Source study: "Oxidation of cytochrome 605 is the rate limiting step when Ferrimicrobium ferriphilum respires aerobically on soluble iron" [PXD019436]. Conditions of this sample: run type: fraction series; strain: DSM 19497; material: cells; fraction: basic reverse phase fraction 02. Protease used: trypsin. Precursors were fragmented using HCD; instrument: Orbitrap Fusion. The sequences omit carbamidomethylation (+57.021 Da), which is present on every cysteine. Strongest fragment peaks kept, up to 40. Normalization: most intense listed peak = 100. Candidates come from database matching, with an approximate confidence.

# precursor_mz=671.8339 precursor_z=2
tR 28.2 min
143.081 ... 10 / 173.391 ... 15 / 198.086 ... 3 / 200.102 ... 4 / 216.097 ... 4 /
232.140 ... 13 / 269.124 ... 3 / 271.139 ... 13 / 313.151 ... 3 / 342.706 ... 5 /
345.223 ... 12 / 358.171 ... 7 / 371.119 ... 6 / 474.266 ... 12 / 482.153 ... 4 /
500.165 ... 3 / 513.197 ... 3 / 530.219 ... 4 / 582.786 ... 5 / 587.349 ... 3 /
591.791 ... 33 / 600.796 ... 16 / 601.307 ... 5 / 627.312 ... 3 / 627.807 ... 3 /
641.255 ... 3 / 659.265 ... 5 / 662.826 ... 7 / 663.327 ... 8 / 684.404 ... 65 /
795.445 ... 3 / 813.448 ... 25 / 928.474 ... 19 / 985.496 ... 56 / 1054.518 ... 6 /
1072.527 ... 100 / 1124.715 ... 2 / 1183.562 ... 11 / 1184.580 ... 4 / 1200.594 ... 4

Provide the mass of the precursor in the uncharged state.
Neutral mass = 2 × (m/z − 1.00728) = 1341.653 Da.

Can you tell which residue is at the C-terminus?
Arginine (R).

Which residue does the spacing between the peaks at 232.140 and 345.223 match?
The observed gap, 113.083, agrees with the residue mass of leucine or isoleucine (L/I), 113.084.

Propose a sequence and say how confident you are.
AAQSGDEPIELGR
Estimated confidence: confident, 99%

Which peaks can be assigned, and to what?
232.140 (y2), 345.223 (y3), 474.266 (y4), 587.349 (y5), 684.404 (y6), 342.706 (y6++), 813.448 (y7), 928.474 (y8), 985.496 (y9), 1072.527 (y10), 1200.594 (y11), 600.796 (y11++), 143.081 (b2), 271.139 (b3), 358.171 (b4), 530.219 (b6), 659.265 (b7), 795.445 (y7-H2O), 1054.518 (y10-H2O), 1183.562 (y11-NH3), 591.791 (y11-H2O++), 627.312 (y12-H2O++), 627.807 (y12-NH3++), 513.197 (b6-NH3), 641.255 (b7-H2O), 662.826 (precursor-H2O++), 663.327 (precursor-NH3++), 198.086 (int. QS-H2O), 200.102 (int. AQ), 216.097 (int. QS)

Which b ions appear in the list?
b2, b3, b4, b6 and b7.

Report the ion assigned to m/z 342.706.
The annotation at m/z 342.706 is y6++, which stands for the last 6 residues (PIELGR), charge 2+.